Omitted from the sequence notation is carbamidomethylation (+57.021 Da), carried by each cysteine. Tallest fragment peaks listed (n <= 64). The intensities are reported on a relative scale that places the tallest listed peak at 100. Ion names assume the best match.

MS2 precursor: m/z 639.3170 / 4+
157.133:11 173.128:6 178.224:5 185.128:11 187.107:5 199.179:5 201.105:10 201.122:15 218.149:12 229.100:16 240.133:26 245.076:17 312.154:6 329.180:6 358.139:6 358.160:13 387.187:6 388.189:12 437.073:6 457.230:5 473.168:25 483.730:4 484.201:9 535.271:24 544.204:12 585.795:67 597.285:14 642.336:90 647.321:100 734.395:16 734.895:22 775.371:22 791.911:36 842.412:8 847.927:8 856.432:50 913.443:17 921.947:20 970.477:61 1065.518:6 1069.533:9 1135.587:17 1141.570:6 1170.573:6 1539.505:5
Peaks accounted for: 218.15 y2, 842.41 y7, 913.44 y8, 457.23 y8++, 1069.53 y10, 535.27 y10++, 1170.57 y11, 585.80 y11++, 642.34 y12++, 734.40 y14++, 791.91 y15++, 856.43 y16++, 921.95 y17++, 970.48 y18++, 647.32 y18+++, 387.19 b4, 201.12 y2-NH3, 329.18 y3-H2O, 240.13 b3-H2O, 484.20 b5-H2O, 597.29 b6-H2O, 157.13 internal AI-CO, 185.13 internal AI, 201.11 internal PM-CO, 229.10 internal PM, 245.08 internal ED, 358.14 internal PME, 358.16 internal IED, 473.17 internal PMED, 544.20 internal PMEDA, 734.90 y14++ 13C
Matches:
1. GSIEDIPMEDAILTGVAHDRSEAK, 0.99
Mods: none
Formula: C107H176N30O40S
Monoisotopic mass: 2553.2381 Da
Error: +0.3 ppm
Protein: Aspartokinase (ask, I7GFK4)
Location: 243-266

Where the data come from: Species of origin: Mycolicibacterium smegmatis. Conditions of this sample: material: cells; genotype: ApeB-FLAG; treatment: anhydrotetracycline induction; dose: 10 ng/mL anhydrotetracycline; time: stationary phase (24 h); medium: Middlebrook 7H9 with 0.2% glycerol and 0.05% Tween 80; extract: anti-FLAG immunoprecipitation eluate. Protein cleavage by trypsin. The instrument in this experiment was Orbitrap Fusion Lumos; ions were fragmented by HCD.